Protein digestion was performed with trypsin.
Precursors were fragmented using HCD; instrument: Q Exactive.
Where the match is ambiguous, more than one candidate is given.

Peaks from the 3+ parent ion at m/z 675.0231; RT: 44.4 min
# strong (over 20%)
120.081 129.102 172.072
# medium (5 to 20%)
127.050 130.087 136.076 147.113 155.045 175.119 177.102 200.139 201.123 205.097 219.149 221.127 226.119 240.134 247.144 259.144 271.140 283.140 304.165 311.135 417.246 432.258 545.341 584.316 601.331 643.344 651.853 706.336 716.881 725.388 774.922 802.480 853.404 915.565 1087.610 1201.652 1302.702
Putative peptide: GNVGFVFTNGDLKEIREK
Probability: 0.99
Calculated monoisotopic mass: 2022.0534 Da; Mass error: -2.9 ppm; Matched intensity: 77%; Cleavages seen: 12 of 17; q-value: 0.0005; Order taken from the database: G1-N2, G4-F5, G10-D11, K13-E14, R16-E17
Interpreted peaks: 120.081 imm. F | 129.102 y1-H2O | 130.087 y1-NH3 | 147.113 y1 | 155.045 b2-NH3 | 172.072 b2 | 177.102 internal-GF-CO | 205.097 internal-GF | 219.149 internal-FV-CO | 247.144 internal-FV | 271.140 b3 | 304.165 internal-VGF | 311.135 b4-NH3 | 432.258 y3 | 545.341 y4 | 601.331 y10(2+) | 643.344 y11-NH3(2+) | 651.853 y11(2+) | 716.881 y12-NH3(2+) | 725.388 y12(2+) | 774.922 y13(2+) | 802.480 y6 | 915.565 y7 | 1087.610 y9 | 1201.652 y10 | 1302.702 y11